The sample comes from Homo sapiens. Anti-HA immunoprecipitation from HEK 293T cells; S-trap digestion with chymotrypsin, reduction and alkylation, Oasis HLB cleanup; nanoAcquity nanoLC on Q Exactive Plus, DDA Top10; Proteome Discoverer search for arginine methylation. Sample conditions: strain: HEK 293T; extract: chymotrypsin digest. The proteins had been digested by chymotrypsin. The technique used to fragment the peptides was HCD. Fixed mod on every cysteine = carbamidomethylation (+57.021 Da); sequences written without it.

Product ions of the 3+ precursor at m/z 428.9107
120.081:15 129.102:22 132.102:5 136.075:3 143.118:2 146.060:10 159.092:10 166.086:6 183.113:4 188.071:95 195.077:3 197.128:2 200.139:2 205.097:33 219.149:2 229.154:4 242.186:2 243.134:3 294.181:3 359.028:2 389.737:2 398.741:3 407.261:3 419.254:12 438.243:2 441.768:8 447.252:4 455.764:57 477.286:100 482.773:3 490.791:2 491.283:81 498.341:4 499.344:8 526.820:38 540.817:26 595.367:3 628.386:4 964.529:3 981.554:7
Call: RSRVLPSNAVW [0.90]
Chemical formula: C57H93N19O15
Monoisotopic mass: 1283.7099 Da
Precursor mass error: +0.3 ppm
Matched intensity: 39%
Backbone bonds with an ion: 4 of 10
Order not fixed by the main ion series: R1-S7
Matched peaks: 159.09 Imm-W, 205.10 y1, 389.74 b7-H2O++, 398.74 b7++, 447.25 b8-NH3++, 455.76 b8++, 482.77 b9-NH3++, 491.28 b9++, 540.82 b10++, 595.37 b5-NH3, 964.53 b9-NH3, 981.55 b9